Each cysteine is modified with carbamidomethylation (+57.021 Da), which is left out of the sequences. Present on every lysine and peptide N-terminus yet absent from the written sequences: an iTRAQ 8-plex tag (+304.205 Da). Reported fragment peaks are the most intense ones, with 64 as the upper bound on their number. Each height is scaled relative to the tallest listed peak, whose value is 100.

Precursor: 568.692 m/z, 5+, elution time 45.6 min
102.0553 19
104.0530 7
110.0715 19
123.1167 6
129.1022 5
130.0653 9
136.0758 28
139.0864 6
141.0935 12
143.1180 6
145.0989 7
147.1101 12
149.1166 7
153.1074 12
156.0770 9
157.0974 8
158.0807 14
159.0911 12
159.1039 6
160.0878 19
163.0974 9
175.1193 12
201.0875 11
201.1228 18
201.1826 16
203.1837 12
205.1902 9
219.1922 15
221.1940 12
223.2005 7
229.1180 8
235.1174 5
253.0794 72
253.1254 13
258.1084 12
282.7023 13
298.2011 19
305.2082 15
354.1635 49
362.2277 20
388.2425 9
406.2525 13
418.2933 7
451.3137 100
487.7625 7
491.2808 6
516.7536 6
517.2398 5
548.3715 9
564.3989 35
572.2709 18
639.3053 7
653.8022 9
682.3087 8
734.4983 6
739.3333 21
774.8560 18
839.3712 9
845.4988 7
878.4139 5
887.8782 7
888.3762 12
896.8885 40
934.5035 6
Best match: WEEEHQYGNAEDIAEGIIK
Assignment confidence: secure
Next best: nothing close
Mods: only the fixed ones
Calculated monoisotopic mass: 2838.4286 Da
Share of listed intensity explained: 44%
Backbone bonds with an ion: 12 of 18
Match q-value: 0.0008
Taxon: Penaeus vannamei
Precursor neutral mass: 2838.424 Da
Marked peaks:
102.0553 19 imm. E
104.0530 7 none
110.0715 19 imm. H
123.1167 6 none
129.1022 5 none
130.0653 9 none
136.0758 28 imm. Y
139.0864 6 none
141.0935 12 none
143.1180 6 none
145.0989 7 none
147.1101 12 none
149.1166 7 none
153.1074 12 none
156.0770 9 none
157.0974 8 none
158.0807 14 none
159.0911 12 imm. W
159.1039 6 none
160.0878 19 none
163.0974 9 none
175.1193 12 none
201.0875 11 none
201.1228 18 none
201.1826 16 none
203.1837 12 none
205.1902 9 none
219.1922 15 none
221.1940 12 none
223.2005 7 none
229.1180 8 none
235.1174 5 none
253.0794 72 none
253.1254 13 none
258.1084 12 internal AEG
282.7023 13 y2²⁺
298.2011 19 none
305.2082 15 tag ion
354.1635 49 none
362.2277 20 none
388.2425 9 none
406.2525 13 none
418.2933 7 none
451.3137 100 y1
487.7625 7 none
491.2808 6 b1
516.7536 6 none
517.2398 5 none
548.3715 9 none
564.3989 35 y2
572.2709 18 b6²⁺
639.3053 7 none
653.8022 9 b7²⁺
682.3087 8 b8²⁺
734.4983 6 y4
739.3333 21 b9²⁺
774.8560 18 b10²⁺
839.3712 9 b11²⁺
845.4988 7 none
878.4139 5 b4
887.8782 7 b12-H2O²⁺
888.3762 12 b12-NH3²⁺
896.8885 40 b12²⁺
934.5035 6 none

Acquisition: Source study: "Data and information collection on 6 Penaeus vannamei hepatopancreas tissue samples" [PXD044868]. Organism: Penaeus vannamei. The peptides come from proteins digested with trypsin. Measurements were performed with Q Exactive HF as the instrument.